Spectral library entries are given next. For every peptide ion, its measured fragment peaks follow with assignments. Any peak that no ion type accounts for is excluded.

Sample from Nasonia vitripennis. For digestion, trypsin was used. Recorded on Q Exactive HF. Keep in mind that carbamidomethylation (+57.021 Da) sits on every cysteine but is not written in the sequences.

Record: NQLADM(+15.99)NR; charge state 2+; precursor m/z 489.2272
84.045 88 Imm-Q-NH3
86.097 491 Imm-L/I
87.056 321 a1
88.040 172 Imm-D
101.072 58 Imm-Q
175.119 128 y1
215.115 36 a2
225.097 64 b2-H2O
226.082 535 b2-NH3
243.108 999 b2
289.161 74 y2
339.165 69 b3-NH3
356.192 279 b3
372.199 124 y3-CH4SO
423.197 89 y7-H2O(2+)
436.195 233 y3
487.225 172 y4-CH4SO
551.224 306 y4
558.262 527 y5-CH4SO
622.260 969 y5
671.346 542 y6-CH4SO
735.344 702 y6
P(correct): 99%

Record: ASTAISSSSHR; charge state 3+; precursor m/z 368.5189
86.097 692 Imm-L/I
110.071 999 Imm-H
112.087 87 Imm-R-NH3
131.082 237 a2
141.066 251 b2-H2O
158.093 61 y1-NH3
159.076 329 b2
175.119 734 y1
242.114 162 b3-H2O
330.654 158 y6(2+)
362.512 150 precursor-H2O(3+)
387.198 180 y7(2+)
399.208 70 y3
486.244 169 y4
573.274 270 y5
660.305 990 y6
773.384 182 y7
P(correct): 99%

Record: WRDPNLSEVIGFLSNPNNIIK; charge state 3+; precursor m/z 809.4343
201.123 205 LS internal
217.082 114 SE internal
228.133 165 NL internal
233.165 209 FL-CO internal
260.197 201 y2
261.159 121 FL internal
316.151 113 SEV internal
318.180 117 IGF internal
326.146 125 NPN internal
439.228 158 PNNI internal
490.732 106 b8-H2O(2+)
499.737 159 b8(2+)
500.239 161 b8(2+)+i
549.272 248 b9(2+)
634.319 116 b11(2+)
669.314 141 b5
698.420 936 y6
782.398 161 b6
812.465 382 y7
851.415 108 b7-H2O
869.418 113 b7
899.496 999 y8
998.468 808 b8
1012.586 360 y9
1069.543 151 a9
1097.536 680 b9
1159.654 204 y10
1199.640 112 y11-NH3
1210.613 192 b10
1216.670 726 y11
1267.642 361 b11
1329.763 171 y12
1414.712 178 b12
P(correct): 99%

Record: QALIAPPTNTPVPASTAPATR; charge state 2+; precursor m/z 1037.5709
175.119 24 y1
185.128 26 AL internal
200.103 95 b2
285.192 35 a3
295.176 29 b3-H2O
296.160 33 b3-NH3
298.212 47 ALI internal
313.186 233 b3
369.250 41 ALIA internal
398.275 20 a4
408.260 39 b4-H2O
409.244 63 b4-NH3
426.271 84 b4
444.255 54 y4
469.312 45 a5
479.297 38 b5-H2O
480.283 32 b5-NH3
497.308 75 b5
511.248 52 PPTNT internal
515.292 18 y5
740.890 20 y15(2+)
780.413 52 y16-H2O(2+)
780.908 67 y16-NH3(2+)
789.416 999 y16(2+)
824.936 59 y17(2+)
871.462 120 y9
1007.552 16 b10
1028.564 44 precursor-H2O(2+)
1067.583 176 y11
1168.633 53 y12
1282.666 27 y13
1383.717 21 y14
1480.775 111 y15
1560.811 42 y16-NH3
1577.828 788 y16
1648.865 174 y17
P(correct): 99%

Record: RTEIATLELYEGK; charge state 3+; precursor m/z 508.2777
129.102 445 y1-H2O
130.086 116 y1-NH3
136.076 430 Imm-Y
147.113 209 y1
187.107 999 y2-NH3
204.134 245 y2
315.166 188 y3-H2O
333.176 187 y3
387.198 192 b3
496.238 262 y4
500.282 249 b4
571.324 270 b5
609.324 252 y5
654.357 291 b6-H2O
672.366 345 b6
720.356 101 y6-H2O
738.369 305 y6
785.453 120 b7
851.456 95 y7
914.496 102 b8
P(correct): 99%

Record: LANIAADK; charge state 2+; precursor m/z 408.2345
84.081 166 Imm-K-NH3
86.097 999 Imm-L/I
87.056 61 Imm-N
88.040 33 Imm-D
129.102 284 y1-H2O
130.086 119 y1-NH3
147.112 192 y1
157.133 384 a2
158.092 11 AN-CO internal
185.128 226 b2
186.087 43 AN internal
200.139 119 NI-CO internal
228.134 76 NI internal
258.108 13 AAD internal
262.139 85 y2
299.171 141 b3
333.176 102 y3
370.207 32 ANIA internal
386.204 32 y4-H2O
399.724 39 precursor-NH3(2+)
404.213 219 y4
517.295 46 y5
631.337 127 y6
702.381 63 y7
P(correct): 99%